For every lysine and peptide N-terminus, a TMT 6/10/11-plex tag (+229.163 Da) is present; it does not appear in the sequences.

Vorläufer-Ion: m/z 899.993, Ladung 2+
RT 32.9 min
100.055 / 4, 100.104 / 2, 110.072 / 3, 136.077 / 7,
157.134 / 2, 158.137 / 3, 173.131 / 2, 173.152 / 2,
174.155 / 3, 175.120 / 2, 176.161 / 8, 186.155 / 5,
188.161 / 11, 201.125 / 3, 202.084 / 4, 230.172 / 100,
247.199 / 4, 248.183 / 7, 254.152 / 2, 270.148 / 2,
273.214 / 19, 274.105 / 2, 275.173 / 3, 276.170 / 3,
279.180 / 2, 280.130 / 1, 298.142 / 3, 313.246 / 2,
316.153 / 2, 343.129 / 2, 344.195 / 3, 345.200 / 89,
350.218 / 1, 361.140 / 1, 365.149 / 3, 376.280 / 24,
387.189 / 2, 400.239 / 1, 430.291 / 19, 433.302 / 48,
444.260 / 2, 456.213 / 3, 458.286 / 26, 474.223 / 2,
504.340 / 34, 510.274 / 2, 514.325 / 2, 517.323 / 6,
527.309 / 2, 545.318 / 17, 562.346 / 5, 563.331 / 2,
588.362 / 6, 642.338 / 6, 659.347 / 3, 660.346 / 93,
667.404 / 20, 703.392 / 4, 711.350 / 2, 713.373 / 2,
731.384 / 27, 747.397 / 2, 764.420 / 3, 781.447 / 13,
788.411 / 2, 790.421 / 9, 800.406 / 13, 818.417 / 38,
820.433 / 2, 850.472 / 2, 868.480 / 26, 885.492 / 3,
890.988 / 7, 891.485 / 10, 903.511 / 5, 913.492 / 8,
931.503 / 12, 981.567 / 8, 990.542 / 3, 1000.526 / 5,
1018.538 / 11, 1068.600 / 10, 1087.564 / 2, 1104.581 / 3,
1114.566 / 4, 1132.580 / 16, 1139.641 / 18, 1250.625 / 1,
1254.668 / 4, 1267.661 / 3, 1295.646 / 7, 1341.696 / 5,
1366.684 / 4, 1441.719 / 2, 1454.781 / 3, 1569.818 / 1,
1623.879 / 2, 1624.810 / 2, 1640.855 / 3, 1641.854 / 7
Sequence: DLSDASLSNYAGK
Certainty: almost certain, 99%
Runners-up: none
PTMs: only the fixed ones; Formula: C72[13C]8H129N17[15N]2O27; Calculated monoisotopic mass: 1797.9514 Da; Bonds covered: 12 of 12; Measured neutral mass: 1797.971 Da; Order not shown by the fragments: none
Peak assignments:
cleaved tag: 230.172
b4: 660.346
b1: 345.200
y2: 433.302
b6: 818.417
y3: 504.340
b5: 731.384
b2: 458.286
y6: 868.480
y1: 376.280
y4: 667.404
a2: 430.291
y9: 1139.641
b3: 545.318
b9: 1132.580
y5: 781.447
b6-H2O: 800.406
b7: 931.503
b8: 1018.538
y8: 1068.600
parent-NH3(2+): 891.485
a6: 790.421
y7: 981.567
b7-H2O: 913.492
parent-H2O(2+): 890.988
imm. Y: 136.077
b10: 1295.646
a3: 517.323
b4-H2O: 642.338
y11: 1341.696
b8-H2O: 1000.526
a7: 903.511
y10: 1254.668
b9-H2O: 1114.566
a5: 703.392
internal-SN: 202.084
b11: 1366.684
a9: 1104.581
y12: 1454.781
y5-NH3: 764.420
internal-LSD-H2O: 298.142
a8: 990.542
internal-SNY: 365.149
internal-LS: 201.125
internal-SDA: 274.105
b5-H2O: 713.373
b3-H2O: 527.309
y6-H2O: 850.472
internal-LS-CO: 173.131
internal-LSD: 316.153
internal-LSDA: 387.189
internal-SDAS: 361.140

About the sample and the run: Protein digestion was performed with trypsin. How were the ions fragmented? By HCD.